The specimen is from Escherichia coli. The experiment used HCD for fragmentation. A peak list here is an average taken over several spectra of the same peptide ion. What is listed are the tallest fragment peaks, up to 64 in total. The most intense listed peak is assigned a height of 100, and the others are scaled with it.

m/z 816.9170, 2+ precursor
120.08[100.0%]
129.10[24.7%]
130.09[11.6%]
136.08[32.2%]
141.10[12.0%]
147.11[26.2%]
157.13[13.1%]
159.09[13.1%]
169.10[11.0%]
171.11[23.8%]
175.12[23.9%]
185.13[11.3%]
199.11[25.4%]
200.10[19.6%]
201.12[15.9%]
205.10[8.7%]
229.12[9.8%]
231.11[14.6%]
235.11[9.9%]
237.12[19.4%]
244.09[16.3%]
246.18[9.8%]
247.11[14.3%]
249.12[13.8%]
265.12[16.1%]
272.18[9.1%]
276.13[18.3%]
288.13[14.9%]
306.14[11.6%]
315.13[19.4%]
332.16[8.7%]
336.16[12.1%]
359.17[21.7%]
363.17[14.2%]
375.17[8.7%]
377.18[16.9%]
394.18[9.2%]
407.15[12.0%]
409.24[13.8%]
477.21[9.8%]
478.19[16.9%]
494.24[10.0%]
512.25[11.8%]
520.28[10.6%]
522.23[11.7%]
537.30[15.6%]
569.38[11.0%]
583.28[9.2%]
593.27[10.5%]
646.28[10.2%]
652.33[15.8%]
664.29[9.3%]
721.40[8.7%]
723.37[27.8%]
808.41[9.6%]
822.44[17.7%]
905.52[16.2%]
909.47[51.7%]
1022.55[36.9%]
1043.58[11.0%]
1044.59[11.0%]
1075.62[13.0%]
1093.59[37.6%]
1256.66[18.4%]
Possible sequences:
  AGFTYALSVADQYVK (99%)
Mods: none; Chemical formula: C76H113N17O23; Monoisotopic mass: 1631.8195 Da; Share of listed intensity explained: 72%; Protein match: Beta-ketoacyl-[acyl-carrier-protein] synthase III (fabH, P0A6R0); Organism: Escherichia coli
Assigned peaks:
m/z 120.08: Imm-F
m/z 129.10: y1-H2O
m/z 130.09: y1-NH3
m/z 136.08: Imm-Y
m/z 147.11: y1
m/z 157.13: int. AL-CO
m/z 171.11: int. VA
m/z 185.13: int. AL
m/z 201.12: int. LS
m/z 205.10: int. GF
m/z 231.11: int. FT-H2O
m/z 235.11: int. YA
m/z 237.12: int. TY-CO
m/z 244.09: int. DQ
m/z 246.18: y2
m/z 247.11: int. TY-H2O
m/z 249.12: int. FT
m/z 265.12: int. TY
m/z 276.13: b3
m/z 288.13: int. GFT-H2O
m/z 306.14: int. GFT
m/z 315.13: int. ADQ
m/z 336.16: int. TYA
m/z 359.17: b4-H2O
m/z 377.18: b4
m/z 407.15: int. DQY
m/z 409.24: y3
m/z 478.19: int. ADQY
m/z 520.28: y4-NH3
m/z 522.23: b5-H2O
m/z 537.30: y4
m/z 593.27: b6-H2O
m/z 652.33: y5
m/z 723.37: y6
m/z 822.44: y7
m/z 909.47: y8
m/z 1022.55: y9
m/z 1093.59: y10
m/z 1256.66: y11